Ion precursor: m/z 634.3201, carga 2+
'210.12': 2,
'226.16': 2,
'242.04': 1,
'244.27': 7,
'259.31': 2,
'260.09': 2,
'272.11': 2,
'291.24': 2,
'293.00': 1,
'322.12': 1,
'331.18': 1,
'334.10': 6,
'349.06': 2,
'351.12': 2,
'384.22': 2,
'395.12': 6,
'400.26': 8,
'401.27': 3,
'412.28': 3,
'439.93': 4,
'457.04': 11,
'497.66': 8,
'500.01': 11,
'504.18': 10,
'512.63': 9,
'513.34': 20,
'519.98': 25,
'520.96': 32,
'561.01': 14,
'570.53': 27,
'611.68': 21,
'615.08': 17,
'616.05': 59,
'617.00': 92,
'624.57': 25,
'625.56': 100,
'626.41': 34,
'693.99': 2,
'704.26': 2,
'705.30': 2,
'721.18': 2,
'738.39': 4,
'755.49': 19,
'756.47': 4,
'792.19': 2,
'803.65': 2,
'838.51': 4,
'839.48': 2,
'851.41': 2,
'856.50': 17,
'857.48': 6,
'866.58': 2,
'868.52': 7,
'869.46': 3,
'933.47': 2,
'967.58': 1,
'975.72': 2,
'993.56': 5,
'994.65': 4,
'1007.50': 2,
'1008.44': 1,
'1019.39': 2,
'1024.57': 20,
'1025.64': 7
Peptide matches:
- (cam)-C(cam)GHTNQLRPK (favoured, 70%)
Measured neutral mass: 1266.626 Da
Peak labels: 226.16 y(2)-H2O | 244.27 y(2) | 384.22 a(3) | 400.26 y(3) | 401.27 y(3) isotope | 412.28 b(3) | 497.66 y(8) 2+ | 513.34 b(4) or y(4) | 624.57 y(5)-NH3 | 625.56 parent-H2O 2+ | 755.49 y(6) or b(6) | 838.51 y(7)-H2O | 851.41 b(7)-NH3 | 856.50 y(7) | 857.48 y(7) isotope | 868.52 b(7) | 869.46 b(7) isotope | 993.56 y(8) | 1024.57 b(8) | 1025.64 b(8) isotope

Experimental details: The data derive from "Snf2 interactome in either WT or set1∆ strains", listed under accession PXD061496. The sample derives from Saccharomyces cerevisiae. Sample details: material: Snf2-GFP affinity purification; extract: GFP nanobody pull-down, in-gel trypsin digest. Digestion was done with trypsin. The mass spectrometer used for acquisition was Orbitrap Fusion. Fragment masses are of low resolution, good to about 0.5 m/z.